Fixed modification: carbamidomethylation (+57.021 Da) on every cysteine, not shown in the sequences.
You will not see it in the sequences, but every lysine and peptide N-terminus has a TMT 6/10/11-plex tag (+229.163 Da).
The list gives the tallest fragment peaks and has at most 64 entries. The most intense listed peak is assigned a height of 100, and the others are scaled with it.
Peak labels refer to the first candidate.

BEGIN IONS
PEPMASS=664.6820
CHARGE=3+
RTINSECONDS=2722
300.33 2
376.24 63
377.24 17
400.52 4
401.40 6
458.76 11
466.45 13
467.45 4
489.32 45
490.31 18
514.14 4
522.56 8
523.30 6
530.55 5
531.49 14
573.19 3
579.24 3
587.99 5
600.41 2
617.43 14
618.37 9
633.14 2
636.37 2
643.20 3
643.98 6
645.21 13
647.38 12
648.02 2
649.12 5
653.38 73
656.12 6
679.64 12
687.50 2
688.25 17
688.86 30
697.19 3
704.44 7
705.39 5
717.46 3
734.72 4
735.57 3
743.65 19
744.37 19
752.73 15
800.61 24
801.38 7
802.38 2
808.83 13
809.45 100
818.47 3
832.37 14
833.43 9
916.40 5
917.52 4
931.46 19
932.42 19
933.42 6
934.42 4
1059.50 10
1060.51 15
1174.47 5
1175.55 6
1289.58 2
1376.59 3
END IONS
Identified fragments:
* 376.24 = y1
* 377.24 = y1 13C
* 466.45 = b7^2
* 489.32 = y2
* 490.31 = y2 13C
* 531.49 = y7^2
* 587.99 = b9^2
* 600.41 = y3-17
* 617.43 = y3
* 645.21 = b10^2
* 688.25 = b11^2
* 704.44 = y4
* 717.46 = b5
* 752.73 = b12^2
* 808.83 = b13^2
* 818.47 = y5
* 832.37 = b6
* 833.43 = b6 13C
* 916.40 = y6-17
* 931.46 = b7
* 1059.50 = b8
* 1174.47 = b9
Proposed sequence: GIDSDDVQDNSQLK
Reliability: very high
Elemental formula: C77[13C]8H140N20[15N]2O32
Monoisotopic mass: 1991.0213 Da
Mass error: +1.4 ppm
Explained intensity: 41%
Backbone bonds with an ion: 9 of 13
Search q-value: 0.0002
Source protein: ATPase family AAA domain-containing protein 5 (ATAD5, Q96QE3)
Position in protein: 611-624
Protein's organism: Homo sapiens
Observed mass: 1991.024 Da
Stretches of unproven order: G1-D5

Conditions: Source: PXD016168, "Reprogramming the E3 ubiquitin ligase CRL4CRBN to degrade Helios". In terms of species, the sample is from Homo sapiens. Experimental condition: run type: fraction series; strain: Jurkat; material: cells; health: T-cell acute lymphoblastic leukemia cell line; time: 4 hours; tmt channels: vehicle (DMSO) x3, ALV1 1 µM, ALV2 1 µM; fraction: 4. Digestion of the proteins employed trypsin. Peptides were fragmented with CID and the spectra were recorded on Orbitrap Fusion Lumos. Fragments were measured at unit resolution, so match them within 0.5 m/z.